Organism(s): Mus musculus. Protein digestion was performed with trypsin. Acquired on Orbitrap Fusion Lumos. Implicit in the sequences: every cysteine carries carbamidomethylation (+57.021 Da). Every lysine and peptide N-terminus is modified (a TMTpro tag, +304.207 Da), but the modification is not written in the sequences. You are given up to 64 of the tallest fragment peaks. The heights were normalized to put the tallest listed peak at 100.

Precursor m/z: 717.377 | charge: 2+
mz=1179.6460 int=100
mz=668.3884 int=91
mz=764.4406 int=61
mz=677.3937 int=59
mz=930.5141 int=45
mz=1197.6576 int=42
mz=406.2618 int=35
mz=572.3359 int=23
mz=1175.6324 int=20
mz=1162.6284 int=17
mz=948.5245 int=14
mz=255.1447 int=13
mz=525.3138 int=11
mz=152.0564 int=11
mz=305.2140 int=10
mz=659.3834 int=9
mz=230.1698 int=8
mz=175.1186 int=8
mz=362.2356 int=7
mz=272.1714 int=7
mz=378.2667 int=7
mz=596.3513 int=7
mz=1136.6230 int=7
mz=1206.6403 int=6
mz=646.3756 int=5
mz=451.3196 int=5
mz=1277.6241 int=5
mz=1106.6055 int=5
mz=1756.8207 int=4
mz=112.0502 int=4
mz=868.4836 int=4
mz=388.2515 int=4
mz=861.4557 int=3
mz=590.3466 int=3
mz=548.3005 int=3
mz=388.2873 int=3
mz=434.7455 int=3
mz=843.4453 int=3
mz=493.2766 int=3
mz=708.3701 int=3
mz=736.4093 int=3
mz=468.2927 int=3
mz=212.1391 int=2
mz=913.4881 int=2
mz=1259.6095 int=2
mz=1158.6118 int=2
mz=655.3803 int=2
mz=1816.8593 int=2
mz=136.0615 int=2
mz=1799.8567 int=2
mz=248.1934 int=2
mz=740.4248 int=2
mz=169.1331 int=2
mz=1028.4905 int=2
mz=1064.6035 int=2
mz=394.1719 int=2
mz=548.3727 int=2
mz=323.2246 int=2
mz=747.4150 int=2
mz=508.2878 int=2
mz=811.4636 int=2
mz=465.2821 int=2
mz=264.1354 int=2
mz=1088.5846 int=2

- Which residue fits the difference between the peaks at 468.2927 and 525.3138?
  Observed difference: 57.0211. Matching residue: glycine (G). Residue mass: 57.0215.

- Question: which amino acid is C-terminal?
  Arginine, written R.

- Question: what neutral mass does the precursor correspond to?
  M = (m/z − 1.00728) × 2 = 1432.739 Da.

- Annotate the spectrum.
  175.1186,y1
272.1714,y2
468.2927,y4
525.3138,y5
596.3513,y6
764.4406,y8
1028.4905,y10
406.2618,b1
255.1447,y2-NH3
508.2878,y5-NH3
747.4150,y8-NH3
930.5141,y10-H3PO4
572.3359,b3-H3PO4
740.4248,b5-H3PO4
811.4636,b6-H3PO4
868.4836,b7-H3PO4
1064.6035,b9-H3PO4
378.2667,a1
668.3884,precursor-H3PO4 2+
708.3701,precursor-H2O 2+
493.2766,int(PAAGPV)
305.2140,tag ion

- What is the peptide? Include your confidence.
  TPS[+79.9663]PAAGPVPR
Estimated confidence: 99%

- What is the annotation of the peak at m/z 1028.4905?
  m/z 1028.4905 = y10; the last 10 residues (PSPAAGPVPR), charge 1+.

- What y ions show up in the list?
  y1, y2, y4, y5, y6, y8 and y10.